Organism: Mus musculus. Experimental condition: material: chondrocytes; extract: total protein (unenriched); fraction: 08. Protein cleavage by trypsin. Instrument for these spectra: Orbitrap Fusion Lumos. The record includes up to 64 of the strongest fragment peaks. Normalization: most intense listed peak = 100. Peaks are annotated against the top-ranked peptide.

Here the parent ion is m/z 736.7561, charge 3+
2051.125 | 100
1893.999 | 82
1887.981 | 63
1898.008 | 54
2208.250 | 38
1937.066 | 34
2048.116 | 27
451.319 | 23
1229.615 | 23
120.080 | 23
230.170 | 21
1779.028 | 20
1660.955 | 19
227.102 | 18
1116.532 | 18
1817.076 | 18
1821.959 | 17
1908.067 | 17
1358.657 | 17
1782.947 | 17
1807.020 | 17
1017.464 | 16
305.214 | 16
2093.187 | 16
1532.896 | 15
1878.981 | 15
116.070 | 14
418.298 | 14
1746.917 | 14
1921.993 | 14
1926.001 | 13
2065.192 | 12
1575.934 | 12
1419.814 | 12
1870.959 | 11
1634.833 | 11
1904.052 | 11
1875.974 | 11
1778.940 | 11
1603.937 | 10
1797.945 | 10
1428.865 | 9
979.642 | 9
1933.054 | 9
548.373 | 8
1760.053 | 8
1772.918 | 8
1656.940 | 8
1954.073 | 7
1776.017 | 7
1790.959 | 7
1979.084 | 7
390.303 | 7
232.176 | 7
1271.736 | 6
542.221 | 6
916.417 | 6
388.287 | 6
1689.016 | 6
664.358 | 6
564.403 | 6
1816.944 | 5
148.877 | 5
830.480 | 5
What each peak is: -
Hits: unidentified
Neutral mass: 2207.246 Da